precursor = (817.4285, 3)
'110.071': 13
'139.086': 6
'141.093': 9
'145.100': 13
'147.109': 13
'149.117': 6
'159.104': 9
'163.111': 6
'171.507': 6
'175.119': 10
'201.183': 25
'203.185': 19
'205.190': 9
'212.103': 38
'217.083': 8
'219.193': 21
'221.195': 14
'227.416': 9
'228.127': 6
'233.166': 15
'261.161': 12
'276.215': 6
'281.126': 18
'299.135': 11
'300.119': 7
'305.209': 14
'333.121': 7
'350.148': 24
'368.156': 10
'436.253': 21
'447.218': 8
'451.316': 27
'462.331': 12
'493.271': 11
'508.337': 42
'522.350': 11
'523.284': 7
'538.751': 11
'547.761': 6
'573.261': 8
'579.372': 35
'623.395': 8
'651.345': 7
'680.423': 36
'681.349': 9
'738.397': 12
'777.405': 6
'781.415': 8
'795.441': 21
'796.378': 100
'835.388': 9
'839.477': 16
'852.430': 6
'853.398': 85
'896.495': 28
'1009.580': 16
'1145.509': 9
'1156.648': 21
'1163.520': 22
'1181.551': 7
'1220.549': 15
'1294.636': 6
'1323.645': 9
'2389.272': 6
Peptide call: (itraq8)-MSASDPNSSIFLTD(cam)TAK(itraq8) (prob. 0.40)
Labelled peaks:
- internal-PNS, 299.135
- internal-SDP, 300.119
- cleaved tag, 305.209
- b1, 436.253
- y1, 451.316
- y2, 522.350
- b2, 523.284
- y3, 623.395
- b4, 681.349
- y4, 795.441
- b5, 796.378
- y5, 896.495
- y6, 1009.580
- y7, 1156.648
- b9-H2O, 1163.520
- b9, 1181.551
- b10, 1294.636

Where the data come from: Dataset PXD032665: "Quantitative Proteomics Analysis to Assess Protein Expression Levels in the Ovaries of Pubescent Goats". The sample was prepared from Capra hircus. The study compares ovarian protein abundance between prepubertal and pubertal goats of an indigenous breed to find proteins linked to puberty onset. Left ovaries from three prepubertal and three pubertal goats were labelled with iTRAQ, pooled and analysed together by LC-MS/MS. Proteolytic enzyme: trypsin. MS instrument: Q Exactive HF.